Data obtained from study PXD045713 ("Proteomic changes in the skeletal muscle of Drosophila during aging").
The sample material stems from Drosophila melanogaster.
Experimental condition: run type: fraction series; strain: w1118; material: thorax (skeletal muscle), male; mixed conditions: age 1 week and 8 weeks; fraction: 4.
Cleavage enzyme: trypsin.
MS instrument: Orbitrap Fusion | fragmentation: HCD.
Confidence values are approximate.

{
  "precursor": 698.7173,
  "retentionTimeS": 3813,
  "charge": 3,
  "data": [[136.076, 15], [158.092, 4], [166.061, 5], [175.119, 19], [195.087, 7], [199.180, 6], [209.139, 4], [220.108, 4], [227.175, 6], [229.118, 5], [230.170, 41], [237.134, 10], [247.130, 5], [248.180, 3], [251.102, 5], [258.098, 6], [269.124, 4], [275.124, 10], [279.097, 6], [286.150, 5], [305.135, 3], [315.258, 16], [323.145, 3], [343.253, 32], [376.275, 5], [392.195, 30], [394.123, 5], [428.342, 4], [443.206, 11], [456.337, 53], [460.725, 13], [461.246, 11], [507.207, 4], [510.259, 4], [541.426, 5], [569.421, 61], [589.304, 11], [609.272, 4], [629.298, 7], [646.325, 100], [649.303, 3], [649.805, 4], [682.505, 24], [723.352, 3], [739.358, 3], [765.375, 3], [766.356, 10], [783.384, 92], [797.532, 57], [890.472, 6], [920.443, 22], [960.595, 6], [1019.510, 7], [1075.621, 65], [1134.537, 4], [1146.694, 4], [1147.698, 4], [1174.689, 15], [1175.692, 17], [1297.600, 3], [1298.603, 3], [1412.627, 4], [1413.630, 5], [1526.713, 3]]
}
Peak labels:
ion	m/z
y1	175.119
y4	461.246
y5	589.304
y6	646.325
y7	783.384
y7++	392.195
y8	920.443
y8++	460.725
y9	1019.510
y9++	510.259
y10	1134.537
y11	1297.600
y11++	649.303
y12	1412.627
b1	343.253
b2	456.337
b3	569.421
b4	682.505
b5	797.532
b6	960.595
b7	1075.621
b8	1174.689
y1-NH3	158.092
y2-NH3	286.150
y6-NH3	629.298
y7-H2O	765.375
y7-NH3	766.356
a1	315.258
a2	428.342
a3	541.426
a8	1146.694
internal-HG	195.087
internal-LI-CO	199.180
internal-VH-CO	209.139
internal-LI	227.175
internal-ID	229.118
internal-VH	237.134
internal-HH-CO	247.130
internal-DY-CO	251.102
internal-HH	275.124
internal-DY	279.097
internal-HGQ	323.145
internal-DYD	394.123
internal-IDYD	507.207
immonium Y	136.076
cleaved tag	230.170
y11++ 13C	649.805
a8 13C	1147.698
b8 13C	1175.692
y11 13C	1298.603
y12 13C	1413.630
Call: [+229.1629]-ILIIDYDVHHGQGTQR (good, 90%)
Modifications: a TMT 6/10/11-plex tag on the N-terminus
Formula: C90[13C]4H149N26[15N]O27
Monoisotopic mass: 2093.1221 Da
Error: +3.8 ppm
Measured neutral mass: 2093.130 Da
Stretches of unproven order: G13-Q15